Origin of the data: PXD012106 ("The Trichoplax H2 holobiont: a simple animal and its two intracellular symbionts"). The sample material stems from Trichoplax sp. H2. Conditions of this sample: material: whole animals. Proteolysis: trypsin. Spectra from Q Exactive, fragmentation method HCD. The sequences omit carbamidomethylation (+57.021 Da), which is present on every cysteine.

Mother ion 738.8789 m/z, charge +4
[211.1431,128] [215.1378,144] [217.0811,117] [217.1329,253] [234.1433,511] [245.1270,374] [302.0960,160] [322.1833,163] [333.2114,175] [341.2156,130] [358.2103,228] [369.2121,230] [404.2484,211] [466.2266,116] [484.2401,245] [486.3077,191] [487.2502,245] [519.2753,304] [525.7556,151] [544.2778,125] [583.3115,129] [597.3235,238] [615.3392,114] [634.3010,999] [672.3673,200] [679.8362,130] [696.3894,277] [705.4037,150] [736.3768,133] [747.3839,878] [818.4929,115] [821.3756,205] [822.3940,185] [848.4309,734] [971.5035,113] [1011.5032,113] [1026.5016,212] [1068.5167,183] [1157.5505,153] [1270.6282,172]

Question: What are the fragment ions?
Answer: 211.1431 b2, 215.1378 int. TL, 217.1329 int. PF-CO, 234.1433 y2, 245.1270 int. PF, 302.0960 int. DDA, 333.2114 y3, 341.2156 a4, 358.2103 int. PFL, 369.2121 b4, 404.2484 y4, 484.2401 int. PSALD, 486.3077 int. LKPF, 487.2502 int. PFLE, 519.2753 y5, 525.7556 y10-H2O^2, 544.2778 int. PFLEG, 597.3235 b6, 634.3010 y6, 696.3894 b7, 747.3839 y7, 848.4309 y8, 971.5035 b18^2, 1011.5032 y9, 1026.5016 b10, 1068.5167 y10, 1157.5505 b11, 1270.6282 b12

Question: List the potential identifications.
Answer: IPSALDVTNDMLKPFLEGYTLDDAVSK, 98%